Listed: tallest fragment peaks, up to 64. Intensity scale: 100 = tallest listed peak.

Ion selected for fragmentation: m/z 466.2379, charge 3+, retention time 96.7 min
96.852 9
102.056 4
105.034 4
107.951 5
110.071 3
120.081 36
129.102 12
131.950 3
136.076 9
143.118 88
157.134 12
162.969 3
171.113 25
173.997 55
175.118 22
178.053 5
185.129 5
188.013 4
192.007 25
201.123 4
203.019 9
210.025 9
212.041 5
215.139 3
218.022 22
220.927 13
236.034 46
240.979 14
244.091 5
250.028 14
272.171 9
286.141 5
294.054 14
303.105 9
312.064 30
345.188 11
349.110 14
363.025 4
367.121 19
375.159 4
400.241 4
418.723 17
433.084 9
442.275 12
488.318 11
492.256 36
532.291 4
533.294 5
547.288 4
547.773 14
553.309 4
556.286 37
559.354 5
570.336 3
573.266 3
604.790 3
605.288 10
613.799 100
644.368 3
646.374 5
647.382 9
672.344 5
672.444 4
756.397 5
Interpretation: GLDQFFGRETAR (99%)
PTMs: none
Molecular formula: C61H93N19O19
Precursor error: +1.7 ppm
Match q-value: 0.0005
Protein: Small ribosomal subunit protein uS9 (rpsI, Q9HVY3)
Protein positions: 34-45
Organism: Pseudomonas aeruginosa
Precursor neutral mass: 1395.692 Da
Stretches of unproven order: G1-L2, G7-A11
Labelled peaks:
m/z 613.799: y10^2+
m/z 143.118: a2
m/z 556.286: y9^2+
m/z 492.256: y8^2+
m/z 120.081: imm. F
m/z 171.113: b2
m/z 175.118: y1
m/z 418.723: y7^2+
m/z 547.773: y9-NH3^2+
m/z 345.188: y6^2+
m/z 605.288: y10-NH3^2+
m/z 672.344: y6-NH3
m/z 286.141: b3
m/z 244.091: internal DQ
m/z 102.056: imm. E
m/z 604.790: y10-H2O^2+

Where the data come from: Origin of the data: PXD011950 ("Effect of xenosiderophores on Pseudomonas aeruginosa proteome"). Source organism: Pseudomonas aeruginosa PAO1. Sample conditions: strain: PAO1; material: cell lysate; medium: iron-starvation medium. The protein sample was treated with trypsin for digestion. Measurements were performed with Q Exactive as the instrument.